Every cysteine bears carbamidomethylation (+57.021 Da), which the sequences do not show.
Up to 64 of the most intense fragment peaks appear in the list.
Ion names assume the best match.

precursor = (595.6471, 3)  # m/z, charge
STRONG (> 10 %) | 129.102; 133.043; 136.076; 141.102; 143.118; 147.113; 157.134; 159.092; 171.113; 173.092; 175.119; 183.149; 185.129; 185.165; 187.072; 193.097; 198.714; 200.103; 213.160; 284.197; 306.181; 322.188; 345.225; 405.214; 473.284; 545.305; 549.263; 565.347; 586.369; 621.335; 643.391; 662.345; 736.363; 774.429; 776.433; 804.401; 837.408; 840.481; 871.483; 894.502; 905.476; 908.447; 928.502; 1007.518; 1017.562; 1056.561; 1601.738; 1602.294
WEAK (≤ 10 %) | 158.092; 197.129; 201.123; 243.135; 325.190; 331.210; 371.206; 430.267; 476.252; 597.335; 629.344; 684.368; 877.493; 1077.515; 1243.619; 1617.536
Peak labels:
  175.119 y1 +R
  345.225 y3 +GI
  473.284 y4 +Q
  586.369 y5 +I
  643.391 y6 +G
  774.429 y7 +M
  871.483 y8 +P
  928.502 y9 +G
  1056.561 y10 +Q
  213.160 b2 +LV
  284.197 b3 +A
  158.092 y1-NH3
  185.165 a2
  200.103 int(AGA)
First choice: LVAGAMGEQGPMGIQGIR
How sure: good
Alternative assignments: none
Modifications: none; Elemental formula: C75H129N23O23S2; Monoisotopic mass: 1783.9073 Da; Precursor mass error: +6.8 ppm; Intensity explained: 34%; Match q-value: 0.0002; Measured neutral mass: 1783.919 Da

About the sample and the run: Organism of origin: Schistosoma mansoni. Conditions of this sample: material: esophageal fragment; time: adult, 45 days after mouse infection. Digestion of the proteins employed trypsin.